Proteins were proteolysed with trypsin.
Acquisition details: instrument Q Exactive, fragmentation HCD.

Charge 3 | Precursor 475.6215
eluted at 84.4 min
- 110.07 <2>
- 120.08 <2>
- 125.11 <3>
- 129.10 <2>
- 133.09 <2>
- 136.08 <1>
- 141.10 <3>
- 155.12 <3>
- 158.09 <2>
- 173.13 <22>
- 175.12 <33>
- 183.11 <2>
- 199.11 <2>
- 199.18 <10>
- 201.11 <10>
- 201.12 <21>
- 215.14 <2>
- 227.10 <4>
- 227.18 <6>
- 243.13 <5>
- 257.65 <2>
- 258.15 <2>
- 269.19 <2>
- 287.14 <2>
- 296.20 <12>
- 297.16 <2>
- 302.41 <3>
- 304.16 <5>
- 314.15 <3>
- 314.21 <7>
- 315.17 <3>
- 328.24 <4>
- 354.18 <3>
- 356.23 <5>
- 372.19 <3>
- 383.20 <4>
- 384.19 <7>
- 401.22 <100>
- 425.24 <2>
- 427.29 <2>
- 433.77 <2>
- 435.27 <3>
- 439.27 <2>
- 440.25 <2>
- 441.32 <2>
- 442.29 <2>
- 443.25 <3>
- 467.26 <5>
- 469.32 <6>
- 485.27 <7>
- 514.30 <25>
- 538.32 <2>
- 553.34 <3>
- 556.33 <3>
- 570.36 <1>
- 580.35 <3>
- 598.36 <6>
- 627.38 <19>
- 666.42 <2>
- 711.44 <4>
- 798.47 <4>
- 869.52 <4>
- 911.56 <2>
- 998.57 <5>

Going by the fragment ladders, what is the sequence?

The 3+ precursor ion, m/z 475.6215, has neutral mass 1423.843 Da.

y ions in order from the C-terminus, measured from water plus a proton (19.018):
y1 175.12: +156.10 = R
y2 304.16: +129.04 = E
y3 401.22: +97.06 = P
y4 514.30: +113.08 = L/I
y5 627.38: +113.08 = L/I
y? 869.52: +242.14 = possibly E + L/I, or K + N
y? 998.57: +129.05 = E
Subtracting the last y ion from MH+: 426.28 = unidentified residues

Starting from a proton (1.007), the b series reads from the N-terminus:
b2 201.12: +200.11 = possibly L/I + S, or T + V
b3 314.21: +113.09 = L/I
b4 427.29: +113.08 = L/I
b5 556.33: +129.04 = E
b? 798.47: +242.14 = possibly E + L/I, or K + N
b? 911.56: +113.09 = L/I

These steps get as far as <gap 200.11>LLE<gap 242.14>LLPER, leaving the gaps open. I and L are not distinguished.

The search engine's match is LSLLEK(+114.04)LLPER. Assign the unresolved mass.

- LS: calculated 200.116, observed 200.11
- K(+114.04): calculated 242.138, observed 242.14
Peptide mass: 1423.840 Da (calculated).

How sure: secure, 99%
Identified fragments: 175.12 [y1+] | 304.16 [y2+] | 401.22 [y3+] | 201.11 [y3++] | 514.30 [y4+] | 257.65 [y4++] | 627.38 [y5+] | 869.52 [y6+] | 435.27 [y6++] | 998.57 [y7+] | 201.12 [b2+] | 314.21 [b3+] | 427.29 [b4+] | 556.33 [b5+] | 798.47 [b6+] | 911.56 [b7+] | 158.09 [y1-NH3+] | 287.14 [y2-NH3+] | 383.20 [y3-H2O+] | 384.19 [y3-NH3+] | 183.11 [b2-H2O+] | 296.20 [b3-H2O+] | 538.32 [b5-H2O+] | 173.13 [a2+] | 199.11 [int(PE-CO)] | 199.18 [int(LL-CO)] | 215.14 [int(LE-CO)] | 227.10 [int(PE)] | 227.18 [int(LL)] | 243.13 [int(LE)] | 328.24 [int(K(+114.04)L-CO)] | 354.18 [int(EK(+114.04)-H2O)] | 356.23 [int(K(+114.04)L)] | 372.19 [int(EK(+114.04))] | 443.25 [int(SLLE)] | 467.26 [int(LEK(+114.04)-H2O)] | 469.32 [int(K(+114.04)LL)] | 485.27 [int(LEK(+114.04))] | 598.36 [int(LLEK(+114.04))]